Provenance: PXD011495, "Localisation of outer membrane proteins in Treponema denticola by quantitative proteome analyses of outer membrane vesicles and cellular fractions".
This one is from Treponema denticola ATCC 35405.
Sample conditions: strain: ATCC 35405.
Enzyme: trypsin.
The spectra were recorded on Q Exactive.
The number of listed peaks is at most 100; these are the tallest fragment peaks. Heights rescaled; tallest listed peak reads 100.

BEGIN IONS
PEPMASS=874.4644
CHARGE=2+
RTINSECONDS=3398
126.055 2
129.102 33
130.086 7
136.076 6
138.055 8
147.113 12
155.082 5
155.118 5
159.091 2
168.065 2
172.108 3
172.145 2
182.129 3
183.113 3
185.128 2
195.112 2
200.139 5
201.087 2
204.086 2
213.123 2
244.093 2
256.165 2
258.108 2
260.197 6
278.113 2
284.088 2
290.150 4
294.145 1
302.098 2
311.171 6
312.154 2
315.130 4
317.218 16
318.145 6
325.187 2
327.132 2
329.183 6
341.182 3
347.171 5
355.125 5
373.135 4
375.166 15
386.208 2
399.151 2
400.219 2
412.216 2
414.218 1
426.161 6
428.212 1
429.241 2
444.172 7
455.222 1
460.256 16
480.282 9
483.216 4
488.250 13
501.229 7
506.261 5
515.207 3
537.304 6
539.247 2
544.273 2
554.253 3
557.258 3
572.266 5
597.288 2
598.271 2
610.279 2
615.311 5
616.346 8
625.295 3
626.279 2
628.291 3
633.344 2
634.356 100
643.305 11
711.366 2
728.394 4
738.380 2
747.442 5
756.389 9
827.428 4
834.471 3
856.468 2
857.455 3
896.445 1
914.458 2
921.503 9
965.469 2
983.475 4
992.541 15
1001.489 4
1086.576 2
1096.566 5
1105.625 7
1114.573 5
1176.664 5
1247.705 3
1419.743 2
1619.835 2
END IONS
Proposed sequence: KAEGDAAIASSIPGYGLK
Match confidence: 99%
Lower-ranked matches: none
Elemental formula: C77H126N20O26; Precursor error: -0.6 ppm; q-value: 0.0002; Protein: Antigen, putative (TDE_2699, Q73J77); Position in protein: 380-397; Protein's organism: Treponema denticola; Residues the ladder does not order: none
Fragment matches: 147.113 is y1; 260.197 is y2; 317.218 is y3; 480.282 is y4; 537.304 is y5; 634.356 is y6; 747.442 is y7; 834.471 is y8; 921.503 is y9; 992.541 is y10; 1105.625 is y11; 1176.664 is y12; 1247.705 is y13; 1419.743 is y15; 1619.835 is y17; 200.139 is b2; 329.183 is b3; 386.208 is b4; 501.229 is b5; 572.266 is b6; 643.305 is b7; 756.389 is b8; 827.428 is b9; 414.218 is b9^2; 914.458 is b10; 1001.489 is b11; 1114.573 is b12; 129.102 is y1-18; 130.086 is y1-17; 182.129 is b2-18; 183.113 is b2-17; 311.171 is b3-18; 312.154 is b3-17; 483.216 is b5-18; 554.253 is b6-18; 625.295 is b7-18; 626.279 is b7-17; 738.380 is b8-18; 896.445 is b10-18; 983.475 is b11-18; 1096.566 is b12-18; 172.145 is a2; 544.273 is a6; 615.311 is a7; 728.394 is a8; 1086.576 is a12; 155.082 is internal PG; 185.128 is internal AI; 201.087 is internal AE; 244.093 is internal GDA; 256.165 is internal AAI; 258.108 is internal AEG; 278.113 is internal GYG; 284.088 is internal EGD-18; 302.098 is internal EGD; 315.130 is internal GDAA; 318.145 is internal PGY; 373.135 is internal AEGD; 375.166 is internal PGYG; 488.250 is internal PGYGL; 136.076 is Y immonium